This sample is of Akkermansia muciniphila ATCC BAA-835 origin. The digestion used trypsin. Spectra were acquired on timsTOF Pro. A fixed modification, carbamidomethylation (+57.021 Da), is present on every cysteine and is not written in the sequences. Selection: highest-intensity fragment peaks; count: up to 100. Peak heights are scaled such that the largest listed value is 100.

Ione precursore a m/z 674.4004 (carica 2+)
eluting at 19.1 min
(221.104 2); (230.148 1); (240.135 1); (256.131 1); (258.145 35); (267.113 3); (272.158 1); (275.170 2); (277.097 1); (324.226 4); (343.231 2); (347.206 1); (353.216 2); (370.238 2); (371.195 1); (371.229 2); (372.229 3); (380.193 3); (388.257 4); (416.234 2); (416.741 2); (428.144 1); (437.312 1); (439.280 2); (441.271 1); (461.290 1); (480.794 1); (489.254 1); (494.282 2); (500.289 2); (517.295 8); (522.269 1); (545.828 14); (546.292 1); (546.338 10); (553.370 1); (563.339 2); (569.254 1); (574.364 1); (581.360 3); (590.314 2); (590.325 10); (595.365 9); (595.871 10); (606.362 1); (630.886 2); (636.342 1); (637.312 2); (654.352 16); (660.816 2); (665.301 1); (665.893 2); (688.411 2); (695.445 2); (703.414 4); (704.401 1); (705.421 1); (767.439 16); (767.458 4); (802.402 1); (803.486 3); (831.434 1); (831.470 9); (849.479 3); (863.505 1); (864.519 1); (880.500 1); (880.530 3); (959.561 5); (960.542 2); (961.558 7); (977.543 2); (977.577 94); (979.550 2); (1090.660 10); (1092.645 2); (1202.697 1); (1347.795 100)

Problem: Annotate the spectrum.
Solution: 275.170 (y2); 388.257 (y3); 517.295 (y4); 654.352 (y5); 767.439 (y6); 880.530 (y7); 977.577 (y8); 1090.660 (y9); 545.828 (y9^2+); 595.365 (y10^2+); 630.886 (y11^2+); 258.145 (b3); 371.229 (b4); 581.360 (b6); 960.542 (b9); 636.342 (y5-H2O); 863.505 (y7-NH3); 959.561 (y8-H2O); 240.135 (b3-H2O); 353.216 (b4-H2O); 230.148 (a3); 343.231 (a4); 553.370 (a6); 665.893 (parent-NH3^2+); 1347.795 (parent); 324.226 (int LPI); 380.193 (int LHE); 437.312 (int LPIL); 590.325 (int PILHE); 703.414 (int PILHEI); 595.871 (y10^2+ isotope)

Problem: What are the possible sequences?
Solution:
1. SAVLPILHEIQK - 99%

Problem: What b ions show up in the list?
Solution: b3, b4, b6 and b9.